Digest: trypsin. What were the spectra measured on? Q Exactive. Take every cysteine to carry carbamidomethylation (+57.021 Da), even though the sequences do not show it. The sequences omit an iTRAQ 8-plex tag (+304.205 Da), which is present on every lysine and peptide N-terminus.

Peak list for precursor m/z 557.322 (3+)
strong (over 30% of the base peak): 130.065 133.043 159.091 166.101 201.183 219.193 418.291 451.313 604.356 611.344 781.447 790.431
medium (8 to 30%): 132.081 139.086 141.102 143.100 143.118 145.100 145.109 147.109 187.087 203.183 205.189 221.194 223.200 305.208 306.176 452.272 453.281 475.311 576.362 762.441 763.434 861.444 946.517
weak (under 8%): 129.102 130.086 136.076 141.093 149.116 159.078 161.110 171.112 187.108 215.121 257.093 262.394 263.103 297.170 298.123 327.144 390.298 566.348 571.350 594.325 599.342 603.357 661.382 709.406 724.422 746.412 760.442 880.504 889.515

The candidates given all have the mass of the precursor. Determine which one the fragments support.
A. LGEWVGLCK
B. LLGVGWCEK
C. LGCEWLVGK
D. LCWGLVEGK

A (LGEWVGLCK). Matching the b and y ions to the spectrum gives 11 for A, 2 for B, 3 for C and 2 for D.

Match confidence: confident, 99%
Annotated peaks:
- C(cam) immonium, 133.04
- internal GL-28, 143.12
- W immonium, 159.09
- internal GL, 171.11
- tag ion, 305.21
- y2^2+, 306.18
- a1, 390.30
- b1, 418.29
- y1, 451.31
- b2, 475.31
- a3, 576.36
- y2-17, 594.33
- b3, 604.36
- y2, 611.34
- y3, 724.42
- a4, 762.44
- y4-18, 763.43
- y4, 781.45
- b4, 790.43
- y5, 880.50
- b5, 889.52
- b6, 946.52